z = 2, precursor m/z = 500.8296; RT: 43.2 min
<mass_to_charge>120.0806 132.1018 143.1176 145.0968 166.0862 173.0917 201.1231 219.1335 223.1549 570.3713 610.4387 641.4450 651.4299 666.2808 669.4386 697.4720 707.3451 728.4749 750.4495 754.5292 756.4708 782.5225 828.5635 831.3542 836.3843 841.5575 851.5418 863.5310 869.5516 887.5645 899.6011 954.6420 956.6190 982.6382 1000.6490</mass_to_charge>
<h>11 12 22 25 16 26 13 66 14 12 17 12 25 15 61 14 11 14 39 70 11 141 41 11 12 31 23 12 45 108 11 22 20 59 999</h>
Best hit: TALRKVLSL (secure)
Chemical formula: C45H85N13O12; Precursor mass error: +0.6 ppm; Bond coverage: 6 of 8; From protein: Rho guanine nucleotide exchange factor 1 (ARHGEF1, Q92888); Location: 826-834; Protein's organism: Homo sapiens; Residues whose order the peaks leave open: L3-K5
Peak annotations: 132.10 -> y(1), 145.10 -> a(2), 173.09 -> b(2), 201.12 -> y(2)-H2O, 219.13 -> y(2), 570.37 -> b(5), 641.45 -> a(6), 651.43 -> b(6)-H2O, 669.44 -> b(6), 697.47 -> y(6)-H2O, 754.53 -> a(7), 782.52 -> b(7), 828.56 -> y(7), 841.56 -> a(8), 851.54 -> b(8)-H2O, 869.55 -> b(8), 899.60 -> y(8), 1000.65 -> parent

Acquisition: Sample species: Homo sapiens. Experimental condition: strain: C8166; material: T cell line cells; treatment: HIV-1 IIIB infection; extract: HLA class I-bound peptides (W6/32 immunoprecipitation). Protease digestion: not performed. Instrument of acquisition: Orbitrap Fusion Lumos.